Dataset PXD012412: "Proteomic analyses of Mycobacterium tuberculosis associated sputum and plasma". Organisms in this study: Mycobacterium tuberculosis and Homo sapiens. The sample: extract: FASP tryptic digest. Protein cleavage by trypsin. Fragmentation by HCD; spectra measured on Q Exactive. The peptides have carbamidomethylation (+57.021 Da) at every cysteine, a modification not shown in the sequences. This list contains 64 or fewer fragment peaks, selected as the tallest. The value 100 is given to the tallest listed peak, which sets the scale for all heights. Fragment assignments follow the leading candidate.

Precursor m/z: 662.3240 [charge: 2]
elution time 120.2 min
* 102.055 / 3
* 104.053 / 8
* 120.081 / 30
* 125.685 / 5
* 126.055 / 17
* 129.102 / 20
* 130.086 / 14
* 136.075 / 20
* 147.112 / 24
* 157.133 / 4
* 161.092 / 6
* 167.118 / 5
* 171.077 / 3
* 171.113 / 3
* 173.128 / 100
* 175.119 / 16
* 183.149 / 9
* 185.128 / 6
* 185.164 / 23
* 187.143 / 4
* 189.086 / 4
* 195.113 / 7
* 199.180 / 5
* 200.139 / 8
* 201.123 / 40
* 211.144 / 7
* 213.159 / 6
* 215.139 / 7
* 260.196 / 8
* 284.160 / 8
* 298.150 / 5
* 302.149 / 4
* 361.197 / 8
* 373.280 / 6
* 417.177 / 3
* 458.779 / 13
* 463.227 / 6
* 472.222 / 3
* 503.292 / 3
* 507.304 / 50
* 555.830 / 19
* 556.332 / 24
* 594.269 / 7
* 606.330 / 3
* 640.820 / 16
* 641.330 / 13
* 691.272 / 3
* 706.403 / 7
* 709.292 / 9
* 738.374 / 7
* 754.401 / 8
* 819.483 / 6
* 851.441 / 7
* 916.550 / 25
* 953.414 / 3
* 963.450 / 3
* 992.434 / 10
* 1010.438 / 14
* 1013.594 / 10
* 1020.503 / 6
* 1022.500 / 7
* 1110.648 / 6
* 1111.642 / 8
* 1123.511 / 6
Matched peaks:
* 147.112 = y1
* 594.269 = y4
* 709.292 = y5
* 953.414 = y7
* 1010.438 = y8
* 1123.511 = y9
* 201.123 = b2
* 129.102 = y1-H2O
* 130.086 = y1-NH3
* 691.272 = y5-H2O
* 992.434 = y8-H2O
* 173.128 = a2
* 302.149 = int IGM
* 417.177 = int GMID
* 104.053 = imm(M)
* 120.081 = imm(F)
Top candidate: SIIGMIDM[+15.9949]FH[+15.9949]K [0.70]
Measured neutral mass: 1322.633 Da